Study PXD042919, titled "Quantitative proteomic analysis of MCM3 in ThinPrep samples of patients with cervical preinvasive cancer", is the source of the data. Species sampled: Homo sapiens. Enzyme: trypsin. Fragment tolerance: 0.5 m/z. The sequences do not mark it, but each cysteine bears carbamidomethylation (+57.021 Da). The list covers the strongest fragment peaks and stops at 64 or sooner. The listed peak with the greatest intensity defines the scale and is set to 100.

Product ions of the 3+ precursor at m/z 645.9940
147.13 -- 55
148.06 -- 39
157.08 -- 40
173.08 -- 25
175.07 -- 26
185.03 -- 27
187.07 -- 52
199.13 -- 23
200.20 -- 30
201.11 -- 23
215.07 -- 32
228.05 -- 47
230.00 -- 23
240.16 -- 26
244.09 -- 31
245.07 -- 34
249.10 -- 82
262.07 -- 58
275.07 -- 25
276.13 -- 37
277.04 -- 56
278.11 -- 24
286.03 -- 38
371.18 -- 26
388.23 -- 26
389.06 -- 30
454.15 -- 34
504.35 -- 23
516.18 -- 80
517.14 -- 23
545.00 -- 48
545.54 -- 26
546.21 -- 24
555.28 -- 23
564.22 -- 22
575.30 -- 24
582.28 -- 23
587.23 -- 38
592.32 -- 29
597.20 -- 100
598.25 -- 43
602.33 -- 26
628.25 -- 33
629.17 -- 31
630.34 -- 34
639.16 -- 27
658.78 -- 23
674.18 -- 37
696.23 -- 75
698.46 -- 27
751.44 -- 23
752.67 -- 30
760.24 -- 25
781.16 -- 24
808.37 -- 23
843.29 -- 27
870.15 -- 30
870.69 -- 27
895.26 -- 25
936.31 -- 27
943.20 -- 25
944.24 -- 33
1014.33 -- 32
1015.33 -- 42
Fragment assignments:
147.13 y1 +K
262.07 y2 +D
244.09 b2 +DQ
545.54 b9++
696.23 b12++ +DDA
752.67 b13++ +I
895.26 b16++ +NGD
Leading candidate: DQEVFLKTKDDAINGDK
Estimated probability: 90%
Mods: none | Monoisotopic mass: 1934.9585 Da | Matched intensity: 14% | Bonds covered: 6 of 16 | Source protein: Matrix-remodeling-associated protein 5 (MXRA5, Q9NR99) | Position in protein: 719-735 | Organism: Homo sapiens | Precursor neutral mass: 1934.960 Da | Order not shown by the fragments: D1-Q2, E3-K9, D10-A12, N14-G15